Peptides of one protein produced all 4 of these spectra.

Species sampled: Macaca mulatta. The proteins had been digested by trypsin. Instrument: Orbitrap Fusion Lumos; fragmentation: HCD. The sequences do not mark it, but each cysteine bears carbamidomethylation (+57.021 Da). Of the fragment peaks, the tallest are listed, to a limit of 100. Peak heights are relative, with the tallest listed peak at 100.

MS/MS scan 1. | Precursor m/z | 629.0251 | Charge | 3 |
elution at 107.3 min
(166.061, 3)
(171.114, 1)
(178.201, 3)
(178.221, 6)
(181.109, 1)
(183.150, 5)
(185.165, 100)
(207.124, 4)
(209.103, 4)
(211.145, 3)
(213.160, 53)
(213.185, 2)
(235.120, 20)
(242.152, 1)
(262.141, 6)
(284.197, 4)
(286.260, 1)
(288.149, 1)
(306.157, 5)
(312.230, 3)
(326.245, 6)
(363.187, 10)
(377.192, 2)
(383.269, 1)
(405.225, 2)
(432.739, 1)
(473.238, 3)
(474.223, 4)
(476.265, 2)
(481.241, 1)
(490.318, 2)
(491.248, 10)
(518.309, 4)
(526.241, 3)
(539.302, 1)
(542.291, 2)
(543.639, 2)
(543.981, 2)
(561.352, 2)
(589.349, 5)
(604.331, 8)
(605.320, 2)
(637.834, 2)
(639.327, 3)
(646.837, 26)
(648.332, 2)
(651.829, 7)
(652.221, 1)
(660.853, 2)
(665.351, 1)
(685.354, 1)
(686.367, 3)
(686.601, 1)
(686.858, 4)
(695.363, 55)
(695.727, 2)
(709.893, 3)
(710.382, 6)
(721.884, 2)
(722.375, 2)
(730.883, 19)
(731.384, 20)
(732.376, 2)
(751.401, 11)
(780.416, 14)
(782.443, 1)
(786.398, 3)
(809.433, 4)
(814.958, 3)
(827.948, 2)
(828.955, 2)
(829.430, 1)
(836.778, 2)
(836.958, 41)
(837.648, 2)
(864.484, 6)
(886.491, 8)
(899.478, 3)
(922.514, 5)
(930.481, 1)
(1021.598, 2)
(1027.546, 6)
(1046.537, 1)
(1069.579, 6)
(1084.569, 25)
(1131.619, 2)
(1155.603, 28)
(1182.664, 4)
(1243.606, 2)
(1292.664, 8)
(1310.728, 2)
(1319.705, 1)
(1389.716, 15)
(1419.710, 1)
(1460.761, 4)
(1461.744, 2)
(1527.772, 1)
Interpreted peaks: 262.141 = y2 +DK | 363.187 = y3 +T | 491.248 = y4 +Q | 604.331 = y5 +I | 751.401 = y6 +F | 864.484 = y7 +I | 1027.546 = y8 +Y | 1084.569 = y9 +G | 1155.603 = y10 +A | 1292.664 = y11 +H | 646.837 = y11++ | 1389.716 = y12 +P | 695.363 = y12++ | 1460.761 = y13 +A | 730.883 = y13++ | 780.416 = y14++ +V | 836.958 = y15++ +L | 886.491 = y16++ +V | 213.160 = b2 +IV | 326.245 = b3 +L | 473.238 = y4-H2O | 474.223 = y4-NH3 | 637.834 = y11-H2O++ | 722.375 = y13-NH3++ | 827.948 = y15-H2O++ | 185.165 = a2 | 171.114 = internal-VA | 181.109 = internal-HA-CO | 207.124 = internal-PH-CO | 209.103 = internal-HA | 235.120 = internal-PH | 242.152 = internal-IQ | 284.197 = internal-LVA | 306.157 = internal-APH | 312.230 = internal-VLV | 377.192 = internal-APHA | 383.269 = internal-VLVA | 405.225 = internal-VAPH | 526.241 = internal-PHAGY | 639.327 = internal-PHAGYI | 731.384 = y13++ iso1
Leading candidate: IVLVAPHAGYIFIQTDK
Match confidence: 0.99

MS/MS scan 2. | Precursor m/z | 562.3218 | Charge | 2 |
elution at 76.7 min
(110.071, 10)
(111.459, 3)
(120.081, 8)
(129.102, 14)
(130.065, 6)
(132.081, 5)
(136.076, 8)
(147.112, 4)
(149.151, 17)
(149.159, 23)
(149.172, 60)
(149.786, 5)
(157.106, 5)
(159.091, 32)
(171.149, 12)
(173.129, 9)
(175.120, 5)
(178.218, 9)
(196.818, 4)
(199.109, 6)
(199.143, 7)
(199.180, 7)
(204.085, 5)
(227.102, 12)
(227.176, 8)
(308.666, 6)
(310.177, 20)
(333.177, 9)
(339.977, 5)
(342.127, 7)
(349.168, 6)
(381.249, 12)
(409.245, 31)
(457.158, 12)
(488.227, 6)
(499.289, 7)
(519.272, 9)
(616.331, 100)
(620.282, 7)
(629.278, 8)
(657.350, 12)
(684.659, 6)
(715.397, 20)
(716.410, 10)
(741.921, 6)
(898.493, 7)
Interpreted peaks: 147.112 = y1 +K | 519.272 = y5 | 616.331 = y6 +P | 308.666 = y6++ | 715.397 = y7 +V | 310.177 = b3 +[Gln->pyro-Glu]-QVV | 409.245 = b4 +V | 129.102 = y1-H2O | 381.249 = a4
Leading candidate: [Gln->pyro-Glu]-QVVVVPPTSSK
Match confidence: 0.99

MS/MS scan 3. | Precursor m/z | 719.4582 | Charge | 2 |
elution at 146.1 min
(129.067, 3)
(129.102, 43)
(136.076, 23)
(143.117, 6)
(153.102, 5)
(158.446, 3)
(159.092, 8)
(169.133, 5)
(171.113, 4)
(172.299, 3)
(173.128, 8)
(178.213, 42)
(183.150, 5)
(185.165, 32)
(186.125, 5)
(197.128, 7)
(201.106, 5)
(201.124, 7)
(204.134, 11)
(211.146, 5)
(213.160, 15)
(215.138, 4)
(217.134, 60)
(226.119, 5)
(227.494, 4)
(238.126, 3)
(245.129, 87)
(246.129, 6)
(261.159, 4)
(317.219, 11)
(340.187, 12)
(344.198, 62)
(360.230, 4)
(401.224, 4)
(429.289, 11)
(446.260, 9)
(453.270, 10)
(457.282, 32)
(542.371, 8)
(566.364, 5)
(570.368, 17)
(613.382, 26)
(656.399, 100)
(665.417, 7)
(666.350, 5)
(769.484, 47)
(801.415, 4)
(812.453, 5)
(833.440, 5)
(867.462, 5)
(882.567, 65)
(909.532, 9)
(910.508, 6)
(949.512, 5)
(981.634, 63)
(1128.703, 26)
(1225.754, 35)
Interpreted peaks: 204.134 = y2 +GK | 317.219 = y3 +I | 446.260 = y4 +E | 656.399 = y6 +PL | 769.484 = y7 +L | 882.567 = y8 +L | 981.634 = y9 +V | 1128.703 = y10 +F | 1225.754 = y11 +P | 613.382 = y11++ | 213.160 = b2 +IV | 457.282 = b4 +PF | 129.102 = y1-H2O | 186.125 = y2-H2O | 185.165 = a2 | 429.289 = a4 | 143.117 = internal-IG-CO | 169.133 = internal-VP-CO | 171.113 = internal-IG | 183.150 = internal-LP-CO | 197.128 = internal-VP | 211.146 = internal-LP | 217.134 = internal-PF-CO | 245.129 = internal-PF | 340.187 = internal-PLE | 344.198 = internal-VPF | 360.230 = internal-FVL | 453.270 = internal-LPLE | 570.368 = internal-PFVLL
Leading candidate: IVPFVLLPLEIGK
Match confidence: 0.99

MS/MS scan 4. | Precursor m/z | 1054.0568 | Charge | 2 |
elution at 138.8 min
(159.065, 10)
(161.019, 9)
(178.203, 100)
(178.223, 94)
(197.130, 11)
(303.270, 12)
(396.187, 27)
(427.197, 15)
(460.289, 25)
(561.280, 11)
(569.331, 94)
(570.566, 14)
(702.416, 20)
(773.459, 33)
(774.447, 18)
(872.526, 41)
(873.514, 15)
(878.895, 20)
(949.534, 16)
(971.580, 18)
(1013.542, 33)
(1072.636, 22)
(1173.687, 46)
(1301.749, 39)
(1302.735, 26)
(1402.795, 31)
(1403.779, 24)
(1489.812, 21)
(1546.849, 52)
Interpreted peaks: 460.289 = y4 | 702.416 = y6 +LE | 773.459 = y7 +A | 872.526 = y8 +V | 971.580 = y9 +V | 1072.636 = y10 +T | 1173.687 = y11 +T | 1301.749 = y12 +Q | 1402.795 = y13 +T | 1489.812 = y14 +S | 1546.849 = y15 +G | 396.187 = b5-H2O
Leading candidate: ELGGGFGSTQTTVVALEALTR
Match confidence: 0.99

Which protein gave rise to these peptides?
Complement C3 (LOC714514, A0A5F7ZKP5).